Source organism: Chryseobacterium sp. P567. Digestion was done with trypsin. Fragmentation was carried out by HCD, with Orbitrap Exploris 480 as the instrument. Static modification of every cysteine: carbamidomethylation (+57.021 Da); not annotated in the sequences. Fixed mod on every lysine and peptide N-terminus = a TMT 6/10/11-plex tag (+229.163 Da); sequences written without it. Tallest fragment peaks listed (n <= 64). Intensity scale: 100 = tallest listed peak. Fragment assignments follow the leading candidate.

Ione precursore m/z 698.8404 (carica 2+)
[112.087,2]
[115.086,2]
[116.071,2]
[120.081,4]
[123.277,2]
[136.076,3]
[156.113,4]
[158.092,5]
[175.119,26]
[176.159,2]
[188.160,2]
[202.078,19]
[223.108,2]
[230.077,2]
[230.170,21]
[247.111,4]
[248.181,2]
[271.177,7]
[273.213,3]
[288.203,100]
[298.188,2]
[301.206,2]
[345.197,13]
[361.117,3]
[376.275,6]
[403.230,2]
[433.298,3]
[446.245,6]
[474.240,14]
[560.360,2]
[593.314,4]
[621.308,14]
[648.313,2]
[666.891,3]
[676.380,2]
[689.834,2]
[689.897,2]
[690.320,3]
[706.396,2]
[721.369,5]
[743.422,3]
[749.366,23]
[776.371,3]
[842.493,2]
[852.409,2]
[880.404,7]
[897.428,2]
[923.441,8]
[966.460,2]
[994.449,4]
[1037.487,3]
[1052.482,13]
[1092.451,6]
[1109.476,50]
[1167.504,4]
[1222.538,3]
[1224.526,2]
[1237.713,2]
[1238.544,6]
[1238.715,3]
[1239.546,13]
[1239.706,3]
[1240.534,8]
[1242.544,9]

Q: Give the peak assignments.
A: R-NH3 immonium (112.087), F immonium (120.081), y1-NH3+ (158.092), y1+ (175.119), internal-ND (230.077), whole tag (230.170), y2-NH3+ (271.177), y2+ (288.203), b1+ (345.197), internal-MND (361.117), y3+ (403.230), a2+ (446.245), b2+ (474.240), a3+ (593.314), b3+ (621.308), y5+ (648.313), precursor-H2O++ (689.834), precursor-NH3++ (690.320), a4+ (721.369), b4+ (749.366), y6+ (776.371), a5+ (852.409), b5+ (880.404), y7+ (923.441), a6+ (966.460), b6+ (994.449), y8+ (1052.482), b7-NH3+ (1092.451), b7+ (1109.476)

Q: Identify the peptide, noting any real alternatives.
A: DEFQMNDIR
Reliability: very high
Close rivals: none

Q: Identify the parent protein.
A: histidine kinase (EU348_08015, A0A411DLB2, Chryseobacterium indologenes), residues 569 to 577.

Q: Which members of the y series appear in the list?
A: y1, y2, y3, y5, y6, y7 and y8.

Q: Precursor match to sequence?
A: The theoretical value, m/z 698.8401, yields a relative error of +0.5 ppm.

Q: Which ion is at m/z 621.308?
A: The ion at m/z 621.308 is b3+, corresponding to the first 3 residues (DEF), charge 1+.